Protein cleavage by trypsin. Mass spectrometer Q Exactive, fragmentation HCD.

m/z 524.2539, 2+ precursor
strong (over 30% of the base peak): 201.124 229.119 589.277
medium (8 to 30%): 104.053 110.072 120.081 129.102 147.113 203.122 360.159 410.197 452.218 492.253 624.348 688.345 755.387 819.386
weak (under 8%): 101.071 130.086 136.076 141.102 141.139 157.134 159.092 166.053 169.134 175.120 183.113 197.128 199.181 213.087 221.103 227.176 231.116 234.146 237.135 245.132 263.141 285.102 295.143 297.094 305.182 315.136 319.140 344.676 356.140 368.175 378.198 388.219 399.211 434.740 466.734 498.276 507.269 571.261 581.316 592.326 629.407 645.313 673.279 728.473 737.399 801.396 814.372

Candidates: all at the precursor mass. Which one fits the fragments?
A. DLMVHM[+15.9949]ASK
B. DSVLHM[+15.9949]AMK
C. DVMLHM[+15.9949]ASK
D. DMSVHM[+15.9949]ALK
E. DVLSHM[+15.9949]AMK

Answer: A

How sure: 99%
What each peak is:
104.05	imm(M)
110.07	imm(H)
129.10	y1-H2O+
130.09	y1-NH3+
147.11	y1+
201.12	a2+
203.12	MV-CO internal
229.12	b2+
231.12	MV internal
234.15	y2+
237.14	VH internal
245.13	LM internal
263.14	y5-CH4SO++
285.10	HM[+15.9949] internal
295.14	y5++
305.18	y3+
344.68	y6++
356.14	HM[+15.9949]A internal
360.16	b3+
368.18	MVH internal
378.20	y7-CH4SO++
388.22	y4-CH4SO+
410.20	y7++
434.74	y8-CH4SO++
452.22	y4+
466.73	y8++
492.25	precursor-CH4SO++
571.26	y5-H2O+
589.28	y5+
624.35	y6-CH4SO+
688.35	y6+
755.39	y7-CH4SO+
819.39	y7+